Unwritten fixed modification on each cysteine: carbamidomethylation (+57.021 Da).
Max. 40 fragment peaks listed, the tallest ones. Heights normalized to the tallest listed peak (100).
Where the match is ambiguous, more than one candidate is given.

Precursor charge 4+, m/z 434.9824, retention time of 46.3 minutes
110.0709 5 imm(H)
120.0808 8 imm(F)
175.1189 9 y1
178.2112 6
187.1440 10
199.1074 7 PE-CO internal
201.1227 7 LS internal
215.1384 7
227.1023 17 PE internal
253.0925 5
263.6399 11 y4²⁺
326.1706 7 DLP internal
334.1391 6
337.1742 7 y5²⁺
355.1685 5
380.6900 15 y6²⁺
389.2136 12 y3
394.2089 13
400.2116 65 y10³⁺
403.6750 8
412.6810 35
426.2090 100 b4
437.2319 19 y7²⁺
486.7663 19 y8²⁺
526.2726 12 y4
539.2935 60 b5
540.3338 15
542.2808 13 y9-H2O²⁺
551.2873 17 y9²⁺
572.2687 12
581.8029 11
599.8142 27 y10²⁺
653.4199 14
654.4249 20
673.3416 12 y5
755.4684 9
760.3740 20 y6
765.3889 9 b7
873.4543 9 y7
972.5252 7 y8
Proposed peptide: RPGDLPEVLSFHVDR, almost certain, 99%
Mods: none; Formula: C77H121N23O23; Mass error: -0.0 ppm; Intensity explained: 74%; Order taken from the database: R1-D4, V13-D14

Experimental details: Conditions of this sample: run type: standard. Peptide fragmentation: HCD. Material: synthetic peptides.